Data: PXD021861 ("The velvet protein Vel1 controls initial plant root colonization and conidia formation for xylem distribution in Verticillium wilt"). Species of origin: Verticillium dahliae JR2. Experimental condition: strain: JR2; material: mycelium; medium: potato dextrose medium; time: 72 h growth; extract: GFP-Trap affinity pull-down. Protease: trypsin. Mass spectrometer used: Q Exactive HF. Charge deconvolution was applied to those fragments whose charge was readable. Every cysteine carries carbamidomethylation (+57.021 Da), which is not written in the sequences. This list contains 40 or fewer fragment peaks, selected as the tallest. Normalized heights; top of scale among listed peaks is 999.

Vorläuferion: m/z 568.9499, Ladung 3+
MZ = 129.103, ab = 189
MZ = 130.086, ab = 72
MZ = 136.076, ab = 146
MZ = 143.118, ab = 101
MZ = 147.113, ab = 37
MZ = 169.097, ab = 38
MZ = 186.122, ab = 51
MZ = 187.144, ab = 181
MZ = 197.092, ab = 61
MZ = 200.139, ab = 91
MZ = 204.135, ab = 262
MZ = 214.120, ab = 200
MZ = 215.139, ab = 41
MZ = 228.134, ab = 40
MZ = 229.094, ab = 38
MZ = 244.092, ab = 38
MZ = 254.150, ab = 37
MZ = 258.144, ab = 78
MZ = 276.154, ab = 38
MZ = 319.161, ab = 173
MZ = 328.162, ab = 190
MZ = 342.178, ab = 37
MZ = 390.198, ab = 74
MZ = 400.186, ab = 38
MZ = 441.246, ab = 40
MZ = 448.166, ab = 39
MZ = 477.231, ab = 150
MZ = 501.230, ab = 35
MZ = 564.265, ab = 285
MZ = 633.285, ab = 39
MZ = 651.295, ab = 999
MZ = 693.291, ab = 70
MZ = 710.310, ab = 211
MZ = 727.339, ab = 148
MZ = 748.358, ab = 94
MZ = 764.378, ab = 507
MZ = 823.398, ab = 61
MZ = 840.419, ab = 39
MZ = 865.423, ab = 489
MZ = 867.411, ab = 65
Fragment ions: 147.113 [y1], 204.135 [y2], 319.161 [y3], 390.198 [y4], 477.231 [y5], 564.265 [y6], 651.295 [y7], 764.378 [y8], 865.423 [y9], 214.120 [b2], 328.162 [b3], 441.246 [b4], 727.339 [b7], 840.419 [b8], 129.103 [y1-H2O], 130.086 [y1-NH3], 633.285 [y7-H2O], 197.092 [b2-NH3], 710.310 [b7-NH3], 823.398 [b8-NH3], 186.122 [a2], 187.144 [int. IT-CO], 200.139 [int. NL-CO], 215.139 [int. IT], 228.134 [int. NL], 229.094 [int. NN], 244.092 [int. ADG], 342.178 [int. NNL], 400.186 [int. NLGD]
Proposed sequence: VNNLGDNITISSSADGK
Conf.: 99%
Close rivals: none close
Modifications: none
Molecular formula: C69H117N21O29
Calculated monoisotopic mass: 1703.8326 Da
Mass error: -2.8 ppm
Bond coverage: 13 of 16
Source protein: 60S ribosomal protein L22 (BJF96_g2677, A0A2J8CB22)
Residues: 52-68
Taxon: Verticillium dahliae
Order not shown by the fragments: V1-N2, G5-N7